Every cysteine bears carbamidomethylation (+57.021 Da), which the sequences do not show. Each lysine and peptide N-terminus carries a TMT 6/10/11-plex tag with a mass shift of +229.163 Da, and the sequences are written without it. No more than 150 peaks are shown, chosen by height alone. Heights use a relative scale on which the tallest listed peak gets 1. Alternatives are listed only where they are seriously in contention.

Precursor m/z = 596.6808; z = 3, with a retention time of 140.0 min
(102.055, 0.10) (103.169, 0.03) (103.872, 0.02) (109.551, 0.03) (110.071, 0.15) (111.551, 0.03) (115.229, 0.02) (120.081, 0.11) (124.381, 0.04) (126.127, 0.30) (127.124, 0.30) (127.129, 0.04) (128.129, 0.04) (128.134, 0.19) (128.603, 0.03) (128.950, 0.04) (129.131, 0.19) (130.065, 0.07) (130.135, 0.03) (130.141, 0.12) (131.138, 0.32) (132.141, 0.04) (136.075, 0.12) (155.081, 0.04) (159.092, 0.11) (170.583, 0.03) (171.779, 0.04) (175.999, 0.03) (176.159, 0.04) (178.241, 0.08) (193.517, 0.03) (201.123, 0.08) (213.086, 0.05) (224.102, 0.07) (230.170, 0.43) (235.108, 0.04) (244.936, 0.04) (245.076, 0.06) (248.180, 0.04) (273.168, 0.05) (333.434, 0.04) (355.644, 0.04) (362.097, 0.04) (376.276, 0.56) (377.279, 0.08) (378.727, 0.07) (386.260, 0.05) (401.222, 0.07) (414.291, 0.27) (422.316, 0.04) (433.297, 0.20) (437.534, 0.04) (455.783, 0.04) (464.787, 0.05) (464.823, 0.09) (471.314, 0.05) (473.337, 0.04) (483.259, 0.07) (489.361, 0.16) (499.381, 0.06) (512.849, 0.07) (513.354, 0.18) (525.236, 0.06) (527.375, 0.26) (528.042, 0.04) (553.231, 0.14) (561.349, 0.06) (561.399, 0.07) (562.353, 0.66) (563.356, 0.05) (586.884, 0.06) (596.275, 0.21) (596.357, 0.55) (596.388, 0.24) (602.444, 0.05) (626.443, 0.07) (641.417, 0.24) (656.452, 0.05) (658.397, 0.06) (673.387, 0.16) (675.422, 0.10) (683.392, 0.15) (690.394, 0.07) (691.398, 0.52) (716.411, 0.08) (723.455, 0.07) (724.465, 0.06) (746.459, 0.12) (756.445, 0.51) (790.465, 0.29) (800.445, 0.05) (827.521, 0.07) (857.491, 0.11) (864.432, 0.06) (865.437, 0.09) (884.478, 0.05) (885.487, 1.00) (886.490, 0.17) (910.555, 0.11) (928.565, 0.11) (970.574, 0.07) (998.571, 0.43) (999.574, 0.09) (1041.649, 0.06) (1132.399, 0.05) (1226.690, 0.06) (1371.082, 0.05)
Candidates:
1) ALINDELVEWK, almost certain
Modifications: only the fixed ones | Mass error: -1.6 ppm | Share of listed intensity explained: 58% | Backbone bonds with an ion: 9 of 10 | Precursor neutral mass: 1787.021 Da
Peaks accounted for: 885.487 -> b6, 562.353 -> y2, 376.276 -> y1, 691.398 -> y3, 756.445 -> b5, 998.571 -> b7, 230.170 -> cleaved tag, 131.138 -> reporter, 127.124 -> reporter, 126.127 -> reporter, 790.465 -> y4, 414.291 -> b2, 527.375 -> b3, 641.417 -> b4, 128.134 -> reporter, 129.131 -> reporter, 886.490 -> b6 iso1, 673.387 -> y3-H2O, 130.141 -> reporter, 159.092 -> immonium W, 857.491 -> a6, 102.055 -> immonium E, 999.574 -> b7 iso1, 377.279 -> y1 iso1, 970.574 -> a7, 1226.690 -> b9, 245.076 -> internal DE, 499.381 -> a3, 563.356 -> y2 iso1, 273.168 -> y2-NH3(2+), 132.141 -> reporter iso1, 127.129 -> reporter, 128.129 -> reporter, 130.135 -> reporter

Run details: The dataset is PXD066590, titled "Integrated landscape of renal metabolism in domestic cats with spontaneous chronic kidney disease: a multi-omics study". Derived from Felis catus. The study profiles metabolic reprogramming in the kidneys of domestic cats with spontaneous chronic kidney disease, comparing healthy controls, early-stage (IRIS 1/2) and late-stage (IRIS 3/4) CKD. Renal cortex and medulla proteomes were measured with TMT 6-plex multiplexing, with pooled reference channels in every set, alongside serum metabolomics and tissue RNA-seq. Sample details: material: kidney medulla. The digestion used trypsin. Instrument | Orbitrap Fusion Lumos.